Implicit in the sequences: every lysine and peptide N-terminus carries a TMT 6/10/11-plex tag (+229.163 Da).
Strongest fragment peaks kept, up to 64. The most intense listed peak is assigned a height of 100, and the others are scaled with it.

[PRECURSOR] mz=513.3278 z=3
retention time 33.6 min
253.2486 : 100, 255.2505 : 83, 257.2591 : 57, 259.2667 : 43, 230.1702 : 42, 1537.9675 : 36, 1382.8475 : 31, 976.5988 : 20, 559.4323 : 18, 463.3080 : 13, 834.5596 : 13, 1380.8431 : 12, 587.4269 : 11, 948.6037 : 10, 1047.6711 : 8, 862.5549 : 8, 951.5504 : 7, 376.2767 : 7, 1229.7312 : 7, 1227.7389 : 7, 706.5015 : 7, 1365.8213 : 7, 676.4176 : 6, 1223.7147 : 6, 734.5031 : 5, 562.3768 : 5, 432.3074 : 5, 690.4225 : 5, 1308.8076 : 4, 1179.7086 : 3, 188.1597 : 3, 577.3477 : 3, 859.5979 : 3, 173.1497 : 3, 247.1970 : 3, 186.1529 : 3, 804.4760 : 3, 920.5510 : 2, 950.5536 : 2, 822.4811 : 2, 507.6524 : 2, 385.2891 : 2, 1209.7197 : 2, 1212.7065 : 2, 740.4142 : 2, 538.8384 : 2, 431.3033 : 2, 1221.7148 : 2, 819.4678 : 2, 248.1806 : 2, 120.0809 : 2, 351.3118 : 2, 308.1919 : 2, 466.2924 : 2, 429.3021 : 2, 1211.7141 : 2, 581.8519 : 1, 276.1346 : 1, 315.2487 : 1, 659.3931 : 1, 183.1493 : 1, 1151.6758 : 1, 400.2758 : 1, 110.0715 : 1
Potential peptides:
  KFQNVSK (prob. 99%)
Modified residues: only the fixed ones; Elemental formula: C62[13C]12H123N14[15N]3O17; Theoretical neutral mass: 1536.9596 Da; Precursor mass error: +1.2 ppm; Matched intensity: 34%
Assigned peaks:
cleaved tag 230.1702
p 1537.9675
b4 976.5988
a1 559.4323
y2 463.3080
a3 834.5596
b1 587.4269
a4 948.6037
b3 862.5549
y6 951.5504
y1 376.2767
a2 706.5015
y4 676.4176
b2 734.5031
y3 562.3768
y5 804.4760
p-NH3^3 507.6524
F immonium 120.0809
b6^2 581.8519
y4-NH3 659.3931

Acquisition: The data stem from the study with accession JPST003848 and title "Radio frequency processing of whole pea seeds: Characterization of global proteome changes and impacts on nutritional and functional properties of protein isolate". Sampled organism(s): Lathyrus oleraceus subsp. oleraceus. Sample conditions: material: seed protein isolate. Protein digestion was performed with trypsin. Instrument: Q Exactive.